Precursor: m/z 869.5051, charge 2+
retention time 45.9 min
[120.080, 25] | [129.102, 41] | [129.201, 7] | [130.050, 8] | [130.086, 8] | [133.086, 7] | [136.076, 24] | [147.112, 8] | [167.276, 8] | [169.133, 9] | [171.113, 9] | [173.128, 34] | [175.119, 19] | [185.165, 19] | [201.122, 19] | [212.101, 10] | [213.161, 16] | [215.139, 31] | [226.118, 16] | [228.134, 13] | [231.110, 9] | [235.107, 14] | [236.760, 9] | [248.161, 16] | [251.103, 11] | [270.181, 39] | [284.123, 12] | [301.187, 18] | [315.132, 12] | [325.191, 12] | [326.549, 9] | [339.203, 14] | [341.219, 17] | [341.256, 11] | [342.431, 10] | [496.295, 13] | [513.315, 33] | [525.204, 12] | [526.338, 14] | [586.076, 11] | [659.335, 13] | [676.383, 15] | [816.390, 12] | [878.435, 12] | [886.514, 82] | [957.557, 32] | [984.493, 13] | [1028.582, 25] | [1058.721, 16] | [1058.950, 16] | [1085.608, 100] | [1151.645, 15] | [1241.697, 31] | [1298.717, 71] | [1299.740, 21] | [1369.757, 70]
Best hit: VLGVAGGVGAAPLYPQLR - 0.99
Modified residues: none | Theoretical neutral mass: 1736.9937 Da | Cleavages seen: 12 of 17 | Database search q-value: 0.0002 | Observed mass: 1736.996 Da | Residues whose order the peaks leave open: V1-L2, G7-V8, P12-L13, P15-L17
Assignments: 175.119 [y1], 513.315 [y4], 676.383 [y5], 886.514 [y7], 957.557 [y8], 1028.582 [y9], 1085.608 [y10], 1241.697 [y12], 1298.717 [y13], 1369.757 [y14], 213.161 [b2], 270.181 [b3], 496.295 [y4-NH3], 185.165 [a2], 171.113 [internal-LG], 226.118 [internal-PQ], 228.134 [internal-GVA], 339.203 [internal-PQL], 341.219 [internal-LGVA], 136.076 [immonium Y]

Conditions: Organisms in this study: Anaerostipes caccae and Pseudoramibacter alactolyticus. Peptides were generated by digestion with trypsin. The mass spectrometer used was Q Exactive, with HCD as the fragmentation method.